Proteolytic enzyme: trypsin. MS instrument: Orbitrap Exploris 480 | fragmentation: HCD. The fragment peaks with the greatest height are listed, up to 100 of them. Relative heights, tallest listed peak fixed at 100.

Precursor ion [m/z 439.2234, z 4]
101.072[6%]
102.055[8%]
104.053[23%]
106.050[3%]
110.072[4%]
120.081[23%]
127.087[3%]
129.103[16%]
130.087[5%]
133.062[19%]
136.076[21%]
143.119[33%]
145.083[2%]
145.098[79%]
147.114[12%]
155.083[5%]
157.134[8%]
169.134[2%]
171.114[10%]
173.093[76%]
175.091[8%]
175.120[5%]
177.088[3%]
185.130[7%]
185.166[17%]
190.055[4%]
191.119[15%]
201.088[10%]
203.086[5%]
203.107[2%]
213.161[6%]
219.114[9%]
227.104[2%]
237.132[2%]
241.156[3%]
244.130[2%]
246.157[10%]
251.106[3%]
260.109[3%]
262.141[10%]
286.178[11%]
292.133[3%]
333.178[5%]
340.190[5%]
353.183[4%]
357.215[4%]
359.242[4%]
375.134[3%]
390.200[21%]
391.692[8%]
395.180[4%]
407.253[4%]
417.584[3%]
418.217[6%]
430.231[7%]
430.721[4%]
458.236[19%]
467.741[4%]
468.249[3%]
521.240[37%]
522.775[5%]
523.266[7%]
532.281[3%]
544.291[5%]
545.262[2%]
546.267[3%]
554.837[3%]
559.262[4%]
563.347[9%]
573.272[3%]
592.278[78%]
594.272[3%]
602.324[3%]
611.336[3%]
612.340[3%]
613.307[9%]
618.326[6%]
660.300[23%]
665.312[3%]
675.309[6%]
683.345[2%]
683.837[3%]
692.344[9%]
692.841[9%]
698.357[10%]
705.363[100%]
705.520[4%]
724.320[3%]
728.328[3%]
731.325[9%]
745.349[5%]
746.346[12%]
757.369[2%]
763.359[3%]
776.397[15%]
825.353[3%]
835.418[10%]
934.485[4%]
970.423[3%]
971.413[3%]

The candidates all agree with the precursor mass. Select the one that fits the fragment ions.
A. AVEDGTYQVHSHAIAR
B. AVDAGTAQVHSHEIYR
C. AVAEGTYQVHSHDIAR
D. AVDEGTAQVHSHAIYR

AVAEGTYQVHSHDIAR, choice C.

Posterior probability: 0.99
Fragment ions: 175.120 = y(1); 246.157 = y(2); 359.242 = y(3); 611.336 = y(5); 698.357 = y(6); 835.418 = y(7); 418.217 = y(7)(2+); 934.485 = y(8); 467.741 = y(8)(2+); 613.307 = y(10)(2+); 692.344 = y(12)(2+); 171.114 = b(2); 522.775 = y(9)-H2O(2+); 523.266 = y(9)-NH3(2+); 683.345 = y(12)-H2O(2+); 683.837 = y(12)-NH3(2+); 353.183 = b(4)-H2O; 746.346 = b(14)-NH3(2+); 143.119 = a(2); 101.072 = immonium Q; 102.055 = immonium E; 110.072 = immonium H; 136.076 = immonium Y; 692.841 = y(12)(2+) 13C
Likely co-fragmented peptide: TALAMGADK, charge 2, m/z 439.23; its peaks: 147.114 = y(1); 173.093 = b(2); 262.141 = y(2); 286.178 = b(3); 333.178 = y(3); 357.215 = b(4); 390.200 = y(4); 521.240 = y(5); 592.278 = y(6); 705.363 = y(7); 776.397 = y(8)